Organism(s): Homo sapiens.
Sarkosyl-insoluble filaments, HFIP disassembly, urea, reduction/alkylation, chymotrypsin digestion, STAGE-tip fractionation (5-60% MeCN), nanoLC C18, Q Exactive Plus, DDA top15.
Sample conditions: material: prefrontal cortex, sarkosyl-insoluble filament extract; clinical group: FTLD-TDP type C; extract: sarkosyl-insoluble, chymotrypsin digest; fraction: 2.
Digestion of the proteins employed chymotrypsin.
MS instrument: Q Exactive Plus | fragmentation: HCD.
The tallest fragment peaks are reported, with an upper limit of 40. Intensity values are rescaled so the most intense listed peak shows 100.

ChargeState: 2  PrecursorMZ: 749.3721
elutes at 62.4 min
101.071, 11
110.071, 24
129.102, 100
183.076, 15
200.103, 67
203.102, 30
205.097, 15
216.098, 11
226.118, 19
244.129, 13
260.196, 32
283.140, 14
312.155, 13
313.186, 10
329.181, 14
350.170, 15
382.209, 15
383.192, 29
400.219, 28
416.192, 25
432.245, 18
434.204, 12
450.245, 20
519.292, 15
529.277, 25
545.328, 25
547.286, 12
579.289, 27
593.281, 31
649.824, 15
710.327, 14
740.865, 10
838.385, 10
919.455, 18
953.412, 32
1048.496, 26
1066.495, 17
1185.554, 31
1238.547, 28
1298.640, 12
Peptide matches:
- AQIHEMQDLGDKL, confident
Molecular formula: C63H104N18O22S; Mass error: +0.2 ppm; Matched intensity: 57%; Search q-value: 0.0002; From protein: Lon protease homolog, mitochondrial (LONP1, P36776); Position in protein: 192-204; Organism: Homo sapiens; Precursor neutral mass: 1496.730 Da
Annotated peaks:
101.071, 11 = Q immonium
110.071, 24 = H immonium
129.102, 100 = unassigned
183.076, 15 = b2-NH3
200.103, 67 = b2
203.102, 30 = unassigned
205.097, 15 = unassigned
216.098, 11 = unassigned
226.118, 19 = unassigned
244.129, 13 = internal-DK
260.196, 32 = y2
283.140, 14 = unassigned
312.155, 13 = unassigned
313.186, 10 = b3
329.181, 14 = unassigned
350.170, 15 = unassigned
382.209, 15 = unassigned
383.192, 29 = unassigned
400.219, 28 = unassigned
416.192, 25 = unassigned
432.245, 18 = y4
434.204, 12 = unassigned
450.245, 20 = b4
519.292, 15 = unassigned
529.277, 25 = unassigned
545.328, 25 = y5
547.286, 12 = unassigned
579.289, 27 = b5
593.281, 31 = y10++
649.824, 15 = y11++
710.327, 14 = b6
740.865, 10 = precursor-NH3++
838.385, 10 = b7
919.455, 18 = y8
953.412, 32 = b8
1048.496, 26 = y9
1066.495, 17 = b9
1185.554, 31 = y10
1238.547, 28 = b11
1298.640, 12 = y11